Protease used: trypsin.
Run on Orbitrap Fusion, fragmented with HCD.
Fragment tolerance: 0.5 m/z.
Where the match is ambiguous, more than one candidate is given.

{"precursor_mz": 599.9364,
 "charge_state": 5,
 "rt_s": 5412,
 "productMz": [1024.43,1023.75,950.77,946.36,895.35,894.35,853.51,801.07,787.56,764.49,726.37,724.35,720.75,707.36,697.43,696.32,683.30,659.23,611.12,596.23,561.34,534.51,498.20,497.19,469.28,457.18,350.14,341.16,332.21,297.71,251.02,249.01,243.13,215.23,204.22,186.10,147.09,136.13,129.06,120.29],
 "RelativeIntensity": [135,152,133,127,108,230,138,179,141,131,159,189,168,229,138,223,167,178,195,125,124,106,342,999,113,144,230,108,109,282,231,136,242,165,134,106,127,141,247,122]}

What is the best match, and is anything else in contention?
HLVFPLLEFLSVKEIYNEKELLHGK [confident]

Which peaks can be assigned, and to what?
- 147.09: y1
- 341.16: y3
- 696.32: y6
- 801.07: y13(2+)
- 894.35: y15(2+)
- 1024.43: y17(2+)
- 683.30: y17(3+)
- 251.02: b2
- 350.14: b3
- 497.19: b4
- 249.01: b4(2+)
- 297.71: b5(2+)
- 707.36: b6
- 129.06: y1-18
- 186.10: y2-18
- 332.21: b3-18
- 534.51: y13(3+) or y9(2+)
- 950.77: y16(2+) or b24(3+)
- 136.13: imm(Y)
- 498.20: b4 13C

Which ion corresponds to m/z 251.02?
You are looking at b2 at m/z 251.02, which corresponds to the first 2 residues (HL), charge 1+.

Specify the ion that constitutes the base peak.
m/z 497.19: b4, the first 4 residues (HLVF), charge 1+.

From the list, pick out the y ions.
y1, y3, y6, y13, y15 and y17.

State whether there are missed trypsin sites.
Yes, 2: after K13 and K19.